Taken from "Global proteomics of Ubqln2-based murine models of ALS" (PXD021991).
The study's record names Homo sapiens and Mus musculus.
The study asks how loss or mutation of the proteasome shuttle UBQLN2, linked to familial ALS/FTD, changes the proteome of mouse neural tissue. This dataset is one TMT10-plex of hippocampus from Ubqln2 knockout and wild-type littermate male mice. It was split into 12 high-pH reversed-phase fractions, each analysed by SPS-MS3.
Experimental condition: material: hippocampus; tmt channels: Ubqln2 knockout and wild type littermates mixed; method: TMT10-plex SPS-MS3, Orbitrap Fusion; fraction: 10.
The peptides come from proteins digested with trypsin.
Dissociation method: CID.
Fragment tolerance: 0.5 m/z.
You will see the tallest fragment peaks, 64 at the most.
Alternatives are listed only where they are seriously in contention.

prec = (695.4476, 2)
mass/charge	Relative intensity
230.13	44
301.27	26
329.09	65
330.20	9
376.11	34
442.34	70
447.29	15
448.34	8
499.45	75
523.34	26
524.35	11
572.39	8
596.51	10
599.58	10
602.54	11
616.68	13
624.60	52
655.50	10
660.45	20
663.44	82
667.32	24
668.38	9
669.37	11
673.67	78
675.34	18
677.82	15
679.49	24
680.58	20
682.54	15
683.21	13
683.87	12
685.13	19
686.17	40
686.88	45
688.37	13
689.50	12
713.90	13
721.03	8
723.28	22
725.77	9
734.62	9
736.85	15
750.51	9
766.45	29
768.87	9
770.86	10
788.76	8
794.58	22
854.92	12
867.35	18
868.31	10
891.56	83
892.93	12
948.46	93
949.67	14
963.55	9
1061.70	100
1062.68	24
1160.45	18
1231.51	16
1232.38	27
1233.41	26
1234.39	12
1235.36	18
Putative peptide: (tmt)-VLGPAVTFK(tmt)
Estimated confidence: 99%
Elemental formula: C61[13C]8H114N12[15N]2O15 | Theoretical neutral mass: 1388.8797 Da | Matched intensity: 52% | Bond coverage: 8 of 8 | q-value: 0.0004 | Order taken from the database: none
Explained peaks:
m/z 301.27: a1+
m/z 329.09: b1+
m/z 376.11: y1+
m/z 442.34: b2+
m/z 499.45: b3+
m/z 523.34: y2+
m/z 524.35: y2+ isotope
m/z 596.51: b4+
m/z 624.60: y3+
m/z 667.32: b5+
m/z 668.38: b5+ isotope
m/z 686.17: precursor-H2O++
m/z 723.28: y4+
m/z 766.45: b6+
m/z 794.58: y5+
m/z 867.35: b7+
m/z 868.31: b7+ isotope
m/z 891.56: y6+
m/z 948.46: y7+
m/z 1061.70: y8+
m/z 1062.68: y8+ isotope